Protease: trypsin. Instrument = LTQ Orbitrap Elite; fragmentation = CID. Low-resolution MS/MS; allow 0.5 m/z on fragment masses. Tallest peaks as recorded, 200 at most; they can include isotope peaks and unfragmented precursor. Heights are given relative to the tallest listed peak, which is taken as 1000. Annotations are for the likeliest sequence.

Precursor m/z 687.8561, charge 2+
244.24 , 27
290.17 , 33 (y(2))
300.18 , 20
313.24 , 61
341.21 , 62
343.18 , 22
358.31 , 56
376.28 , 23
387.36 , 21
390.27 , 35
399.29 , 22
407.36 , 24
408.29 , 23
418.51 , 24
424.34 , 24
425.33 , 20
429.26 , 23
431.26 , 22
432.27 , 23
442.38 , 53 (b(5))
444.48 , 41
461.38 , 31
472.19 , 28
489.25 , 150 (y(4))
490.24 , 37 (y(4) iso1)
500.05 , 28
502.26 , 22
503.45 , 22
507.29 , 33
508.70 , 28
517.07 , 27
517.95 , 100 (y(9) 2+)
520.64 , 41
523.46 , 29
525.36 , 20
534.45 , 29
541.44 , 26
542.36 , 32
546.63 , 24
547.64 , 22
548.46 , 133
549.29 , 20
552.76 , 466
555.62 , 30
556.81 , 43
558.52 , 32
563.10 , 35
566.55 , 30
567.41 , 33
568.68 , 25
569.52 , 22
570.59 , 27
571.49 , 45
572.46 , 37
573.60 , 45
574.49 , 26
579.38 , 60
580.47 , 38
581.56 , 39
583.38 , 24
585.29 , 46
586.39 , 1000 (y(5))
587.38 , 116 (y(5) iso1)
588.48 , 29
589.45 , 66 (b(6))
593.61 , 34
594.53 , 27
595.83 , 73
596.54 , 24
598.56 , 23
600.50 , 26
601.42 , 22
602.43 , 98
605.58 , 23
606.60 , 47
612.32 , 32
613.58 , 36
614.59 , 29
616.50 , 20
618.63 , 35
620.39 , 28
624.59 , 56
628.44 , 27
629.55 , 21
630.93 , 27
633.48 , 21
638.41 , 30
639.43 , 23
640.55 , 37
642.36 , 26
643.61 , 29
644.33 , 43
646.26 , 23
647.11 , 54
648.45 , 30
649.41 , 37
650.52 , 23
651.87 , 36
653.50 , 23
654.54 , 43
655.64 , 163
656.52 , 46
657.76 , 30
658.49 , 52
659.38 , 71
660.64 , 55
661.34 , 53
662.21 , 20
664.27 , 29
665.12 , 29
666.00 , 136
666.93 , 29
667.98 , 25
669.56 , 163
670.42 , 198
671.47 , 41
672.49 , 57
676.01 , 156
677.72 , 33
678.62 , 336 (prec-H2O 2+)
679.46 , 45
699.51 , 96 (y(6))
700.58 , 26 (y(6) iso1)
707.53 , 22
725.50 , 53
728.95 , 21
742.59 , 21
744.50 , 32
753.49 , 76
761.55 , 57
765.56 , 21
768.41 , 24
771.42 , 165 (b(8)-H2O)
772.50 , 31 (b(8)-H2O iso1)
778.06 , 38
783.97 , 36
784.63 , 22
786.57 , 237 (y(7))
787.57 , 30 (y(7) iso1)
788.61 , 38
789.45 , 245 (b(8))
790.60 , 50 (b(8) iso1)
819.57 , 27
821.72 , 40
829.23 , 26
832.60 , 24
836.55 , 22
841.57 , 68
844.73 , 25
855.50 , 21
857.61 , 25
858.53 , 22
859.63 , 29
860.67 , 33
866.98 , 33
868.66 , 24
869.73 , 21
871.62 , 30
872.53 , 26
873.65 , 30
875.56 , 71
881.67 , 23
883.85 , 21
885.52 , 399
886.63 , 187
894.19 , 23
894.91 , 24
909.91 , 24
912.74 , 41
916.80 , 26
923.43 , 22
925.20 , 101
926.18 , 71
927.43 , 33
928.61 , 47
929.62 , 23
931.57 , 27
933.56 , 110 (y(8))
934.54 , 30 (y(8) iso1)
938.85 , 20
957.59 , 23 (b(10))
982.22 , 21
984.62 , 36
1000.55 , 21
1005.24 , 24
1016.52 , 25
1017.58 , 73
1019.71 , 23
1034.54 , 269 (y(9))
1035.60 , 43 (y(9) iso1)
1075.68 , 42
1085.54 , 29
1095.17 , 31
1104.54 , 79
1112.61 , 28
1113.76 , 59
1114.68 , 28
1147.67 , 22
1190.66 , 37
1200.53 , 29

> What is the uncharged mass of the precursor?
Applying (m/z − 1.00728) × 2 yields 1373.698 Da.

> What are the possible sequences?
ALGVTM(ox)SLPAQDR, almost certain, 99%

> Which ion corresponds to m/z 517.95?
m/z: 517.95 | Ion: y(9) 2+ | Description: the last 9 residues (TMSLPAQDR), charge 2+

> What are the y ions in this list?
y2, y4, y5, y6, y7, y8 and y9.

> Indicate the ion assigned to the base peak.
It is y(5) at m/z 586.39: the last 5 residues (PAQDR), charge 1+.